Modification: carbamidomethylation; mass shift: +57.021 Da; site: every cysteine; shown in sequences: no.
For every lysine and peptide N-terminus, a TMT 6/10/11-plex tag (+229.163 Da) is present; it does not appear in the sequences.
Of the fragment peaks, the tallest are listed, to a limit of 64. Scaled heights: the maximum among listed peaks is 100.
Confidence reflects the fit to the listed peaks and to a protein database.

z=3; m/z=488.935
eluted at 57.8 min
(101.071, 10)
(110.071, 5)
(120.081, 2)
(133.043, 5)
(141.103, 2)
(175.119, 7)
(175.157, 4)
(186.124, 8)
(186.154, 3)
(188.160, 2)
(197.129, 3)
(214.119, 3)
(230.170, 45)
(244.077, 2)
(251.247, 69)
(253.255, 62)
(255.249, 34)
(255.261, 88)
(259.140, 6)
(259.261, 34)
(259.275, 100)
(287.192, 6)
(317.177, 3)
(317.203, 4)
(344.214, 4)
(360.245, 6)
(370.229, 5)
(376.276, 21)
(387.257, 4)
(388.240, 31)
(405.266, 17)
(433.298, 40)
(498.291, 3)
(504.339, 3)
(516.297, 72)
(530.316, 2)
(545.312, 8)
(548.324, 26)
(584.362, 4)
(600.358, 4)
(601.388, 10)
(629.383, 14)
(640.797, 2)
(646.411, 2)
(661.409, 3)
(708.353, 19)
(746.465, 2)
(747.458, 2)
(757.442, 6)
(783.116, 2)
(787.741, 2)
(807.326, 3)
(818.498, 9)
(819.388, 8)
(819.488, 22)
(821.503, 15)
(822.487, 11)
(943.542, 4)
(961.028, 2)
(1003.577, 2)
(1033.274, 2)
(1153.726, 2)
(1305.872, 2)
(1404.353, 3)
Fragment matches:
376.28,y1
433.30,y2
548.32,y3
708.35,y4
287.19,b1
388.24,b2
516.30,b3
629.38,b4
757.44,b5
530.32,y3-H2O
819.39,y5-NH3
370.23,b2-H2O
498.29,b3-H2O
360.25,a2
601.39,a4
101.07,immonium Q
133.04,immonium C(cam)
230.17,tag ion
Best match: GTQIQCDGK [0.99]
Mods: only the fixed ones; Formula: C55[13C]8H107N15[15N]2O20S; Bond coverage: 8 of 8; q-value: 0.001; Species: Mytilus galloprovincialis; Observed mass: 1463.783 Da; Residues the ladder does not order: none

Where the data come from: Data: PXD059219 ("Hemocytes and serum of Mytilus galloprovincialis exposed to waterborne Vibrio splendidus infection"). Biological source: Mytilus galloprovincialis. Experimental condition: run type: fraction series; material: hemocytes; tmt mix: 5 control and 5 Vibrio splendidus infected pools; fraction: high pH fraction 4. Cleavage enzyme: trypsin. Instrument for these spectra: LTQ Orbitrap Elite.